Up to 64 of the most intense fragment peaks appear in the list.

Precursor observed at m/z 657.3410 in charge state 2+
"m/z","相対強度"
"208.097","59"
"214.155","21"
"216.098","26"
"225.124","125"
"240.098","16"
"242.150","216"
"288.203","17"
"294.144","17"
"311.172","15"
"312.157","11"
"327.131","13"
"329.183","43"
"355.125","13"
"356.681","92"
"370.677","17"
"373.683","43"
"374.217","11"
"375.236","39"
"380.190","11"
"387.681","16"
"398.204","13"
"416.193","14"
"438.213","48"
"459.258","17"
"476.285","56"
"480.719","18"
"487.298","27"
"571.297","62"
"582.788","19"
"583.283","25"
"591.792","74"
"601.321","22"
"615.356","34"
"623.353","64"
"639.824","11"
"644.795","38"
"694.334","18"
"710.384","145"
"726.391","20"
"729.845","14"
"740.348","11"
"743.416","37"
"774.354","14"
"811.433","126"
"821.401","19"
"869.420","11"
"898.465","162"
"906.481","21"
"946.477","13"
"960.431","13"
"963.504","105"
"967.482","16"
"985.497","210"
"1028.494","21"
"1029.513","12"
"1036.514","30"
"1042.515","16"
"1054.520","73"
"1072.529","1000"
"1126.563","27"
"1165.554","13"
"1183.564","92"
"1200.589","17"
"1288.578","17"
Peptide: LQSSSTSFTSIR
Est. probability: 99%
Molecular formula: C55H92N16O21 | Calculated monoisotopic mass: 1312.6623 Da | Intensity explained: 71% | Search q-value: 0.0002 | Source protein: Uncharacterized protein LOC113510482 (LOC113510482, A0A6J1WG68) | Location: 773-784 | Species: Galleria mellonella | Measured neutral mass: 1312.667 Da | Order not shown by the fragments: I11-R12
Interpreted peaks: 288.203 = y2 | 375.236 = y3 | 476.285 = y4 | 623.353 = y5 | 710.384 = y6 | 811.433 = y7 | 898.465 = y8 | 985.497 = y9 | 1072.529 = y10 | 1200.589 = y11 | 242.150 = b2 | 329.183 = b3 | 459.258 = y4-17 | 967.482 = y9-18 | 1054.520 = y10-18 | 1183.564 = y11-17 | 591.792 = y11-18^2+ | 225.124 = b2-17 | 311.172 = b3-18 | 312.157 = b3-17 | 398.204 = b4-18 | 214.155 = a2 | 216.098 = QS internal

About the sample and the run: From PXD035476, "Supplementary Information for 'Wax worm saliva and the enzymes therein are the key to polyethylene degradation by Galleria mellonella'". The sample comes from Galleria mellonella. Sample conditions: material: saliva; time: larva; medium: beeswax. Proteins were proteolysed with trypsin. MS instrument: Q Exactive HF.